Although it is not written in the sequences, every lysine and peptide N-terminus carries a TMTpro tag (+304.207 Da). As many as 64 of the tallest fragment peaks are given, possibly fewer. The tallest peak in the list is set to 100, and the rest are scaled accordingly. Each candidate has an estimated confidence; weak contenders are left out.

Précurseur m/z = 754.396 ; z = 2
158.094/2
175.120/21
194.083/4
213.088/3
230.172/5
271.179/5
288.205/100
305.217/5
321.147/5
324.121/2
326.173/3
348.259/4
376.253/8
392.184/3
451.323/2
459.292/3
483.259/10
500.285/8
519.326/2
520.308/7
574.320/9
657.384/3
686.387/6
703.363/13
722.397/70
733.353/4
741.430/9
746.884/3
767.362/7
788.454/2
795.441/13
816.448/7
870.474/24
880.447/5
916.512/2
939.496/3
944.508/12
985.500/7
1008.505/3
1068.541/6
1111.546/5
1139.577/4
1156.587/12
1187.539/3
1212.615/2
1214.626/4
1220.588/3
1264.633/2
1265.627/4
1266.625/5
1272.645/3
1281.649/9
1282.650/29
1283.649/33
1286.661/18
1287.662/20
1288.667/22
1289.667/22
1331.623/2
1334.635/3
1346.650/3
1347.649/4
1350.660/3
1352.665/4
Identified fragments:
m/z 175.120: y1
m/z 288.205: y2
m/z 500.285: y4
m/z 741.430: y6
m/z 870.474: y7
m/z 985.500: y8
m/z 376.253: b1
m/z 767.362: b4
m/z 880.447: b5
m/z 1008.505: b6
m/z 1220.588: b8
m/z 158.094: y1-NH3
m/z 271.179: y2-NH3
m/z 483.259: y4-NH3
m/z 1068.541: y9-CH4SO
m/z 459.292: b2-CH4SO
m/z 574.320: b3-CH4SO
m/z 703.363: b4-CH4SO
m/z 816.448: b5-CH4SO
m/z 944.508: b6-CH4SO
m/z 1156.587: b8-CH4SO
m/z 348.259: a1
m/z 722.397: precursor-CH4SO 2+
m/z 326.173: internal PDL
m/z 305.217: whole tag
Call: AM(+15.99)DEIQPDLR - very high
PTMs: oxidation on M2
Share of listed intensity explained: 57%
Bond coverage: 8 of 9
Protein match: Vacuolar protein sorting-associated protein 28 homolog (Vps28, Q9D1C8)
Taxon: Mus musculus
Observed mass: 1506.777 Da

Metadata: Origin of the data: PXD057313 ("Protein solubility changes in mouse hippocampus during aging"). Species of origin: Mus musculus. The sample: run type: fraction series; material: hippocampus; fraction: 15. Enzyme: trypsin. The mass spectrometer used was Orbitrap Exploris 480, with HCD as the fragmentation method.